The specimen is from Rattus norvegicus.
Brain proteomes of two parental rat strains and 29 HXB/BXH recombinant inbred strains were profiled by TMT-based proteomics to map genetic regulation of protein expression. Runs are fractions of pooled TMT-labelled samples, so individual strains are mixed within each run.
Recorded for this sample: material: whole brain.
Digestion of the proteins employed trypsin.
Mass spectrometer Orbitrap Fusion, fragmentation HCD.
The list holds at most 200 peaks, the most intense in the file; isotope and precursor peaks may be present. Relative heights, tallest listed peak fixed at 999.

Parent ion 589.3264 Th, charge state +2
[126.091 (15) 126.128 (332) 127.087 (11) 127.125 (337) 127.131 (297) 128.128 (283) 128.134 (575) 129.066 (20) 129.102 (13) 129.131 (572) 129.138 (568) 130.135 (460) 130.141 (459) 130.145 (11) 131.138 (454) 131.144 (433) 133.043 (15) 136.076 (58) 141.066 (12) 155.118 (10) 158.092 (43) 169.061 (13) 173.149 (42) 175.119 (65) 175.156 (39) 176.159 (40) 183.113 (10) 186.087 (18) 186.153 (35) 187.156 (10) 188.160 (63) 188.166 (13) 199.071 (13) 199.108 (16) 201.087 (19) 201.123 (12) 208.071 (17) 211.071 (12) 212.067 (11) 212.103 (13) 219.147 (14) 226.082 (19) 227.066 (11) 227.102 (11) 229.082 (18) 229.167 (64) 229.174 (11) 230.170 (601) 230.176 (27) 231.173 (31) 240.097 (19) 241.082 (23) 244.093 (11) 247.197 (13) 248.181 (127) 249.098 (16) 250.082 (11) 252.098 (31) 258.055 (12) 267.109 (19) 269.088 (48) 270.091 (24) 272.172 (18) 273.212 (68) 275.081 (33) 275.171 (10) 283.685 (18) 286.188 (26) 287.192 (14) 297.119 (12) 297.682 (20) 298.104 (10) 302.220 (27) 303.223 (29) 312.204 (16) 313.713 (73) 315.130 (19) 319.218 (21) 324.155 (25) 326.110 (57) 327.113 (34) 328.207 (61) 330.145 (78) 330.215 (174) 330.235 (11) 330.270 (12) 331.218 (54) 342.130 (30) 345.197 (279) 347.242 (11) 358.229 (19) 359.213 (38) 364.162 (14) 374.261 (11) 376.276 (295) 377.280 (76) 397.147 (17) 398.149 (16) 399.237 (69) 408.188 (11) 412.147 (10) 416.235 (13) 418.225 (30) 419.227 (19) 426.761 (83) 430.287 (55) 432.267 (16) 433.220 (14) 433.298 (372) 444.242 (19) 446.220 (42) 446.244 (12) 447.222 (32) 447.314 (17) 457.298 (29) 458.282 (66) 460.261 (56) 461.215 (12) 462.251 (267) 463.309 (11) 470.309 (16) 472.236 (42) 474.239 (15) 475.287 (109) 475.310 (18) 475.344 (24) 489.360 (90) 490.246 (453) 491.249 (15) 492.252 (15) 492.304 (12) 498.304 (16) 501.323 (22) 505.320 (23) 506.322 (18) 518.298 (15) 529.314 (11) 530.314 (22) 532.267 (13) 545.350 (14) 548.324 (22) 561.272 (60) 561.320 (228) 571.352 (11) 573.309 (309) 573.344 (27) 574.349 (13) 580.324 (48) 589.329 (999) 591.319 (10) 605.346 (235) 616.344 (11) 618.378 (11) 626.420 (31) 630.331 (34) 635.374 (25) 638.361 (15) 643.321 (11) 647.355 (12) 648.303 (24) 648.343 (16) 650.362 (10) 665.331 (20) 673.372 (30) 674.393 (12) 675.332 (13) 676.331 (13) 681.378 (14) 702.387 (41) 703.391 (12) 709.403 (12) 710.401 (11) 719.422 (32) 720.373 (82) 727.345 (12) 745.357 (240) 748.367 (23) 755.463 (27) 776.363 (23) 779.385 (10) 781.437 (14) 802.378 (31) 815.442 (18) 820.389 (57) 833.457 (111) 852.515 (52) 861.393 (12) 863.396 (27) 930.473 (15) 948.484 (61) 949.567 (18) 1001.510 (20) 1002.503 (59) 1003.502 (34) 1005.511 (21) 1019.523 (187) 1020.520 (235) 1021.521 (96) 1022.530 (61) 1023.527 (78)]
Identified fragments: 376.276 y1 +K(tmt), 433.298 y2 +G, 548.324 y3 +D, 605.346 y4 +G, 720.373 y5 +D, 359.213 b1 +(tmt)-E, 458.282 b2 +V, 573.309 b3 +D, 630.331 b4 +G, 745.357 b5 +D, 802.378 b6 +G, 530.314 y3-H2O, 727.345 b5-H2O, 430.287 a2, 580.324 precursor-H2O^2, 589.329 precursor^2, 230.170 intact tag, 126.128 tag reporter, 127.125 tag reporter, 127.131 tag reporter, 128.128 tag reporter, 128.134 tag reporter, 129.131 tag reporter, 129.138 tag reporter, 130.135 tag reporter, 130.141 tag reporter, 130.145 tag reporter, 131.138 tag reporter, 131.144 tag reporter, 231.173 intact tag isotope, 377.280 y1 isotope
Putative IDs:
#1 (tmt)-EVDGDGK(tmt) 98%
Chemical formula: C44[13C]8H86N10[15N]2O18
Error: -0.8 ppm
Intensity explained: 57%
Backbone bonds with an ion: 6 of 6
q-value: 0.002
Neutral mass: 1176.638 Da
Order not fixed by the main ion series: none